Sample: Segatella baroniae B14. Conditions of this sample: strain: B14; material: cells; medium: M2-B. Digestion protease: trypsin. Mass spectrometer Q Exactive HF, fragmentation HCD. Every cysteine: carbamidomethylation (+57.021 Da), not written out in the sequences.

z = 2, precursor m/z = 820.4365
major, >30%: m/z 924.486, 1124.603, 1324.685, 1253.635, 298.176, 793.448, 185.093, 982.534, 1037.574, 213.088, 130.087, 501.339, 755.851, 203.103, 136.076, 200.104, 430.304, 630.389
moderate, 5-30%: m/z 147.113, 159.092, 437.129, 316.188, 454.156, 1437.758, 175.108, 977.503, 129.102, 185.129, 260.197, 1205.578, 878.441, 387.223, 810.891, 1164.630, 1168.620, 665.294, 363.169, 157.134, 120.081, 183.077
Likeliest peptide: TTLAESLMYEAGLIK, probability 0.99
PTMs: none
Monoisotopic mass: 1638.8539 Da
Intensity explained: 71%
Cleavages seen: 12 of 14
Species: Segatella baroniae
Residues the ladder does not order: G12-L13
What each peak is:
y1-H2O	129.102
y1-NH3	130.087
imm(Y)	136.076
y1	147.113
internal-LA-CO	157.134
a2	175.108
b2-H2O	185.093
internal-LA	185.129
b2	203.103
y2	260.197
b3-H2O	298.176
b3	316.188
b4	387.223
y4	430.304
y5	501.339
y6	630.389
y7	793.448
y8	924.486
y9	1037.574
y10	1124.603
y11	1253.635
y12	1324.685
y13	1437.758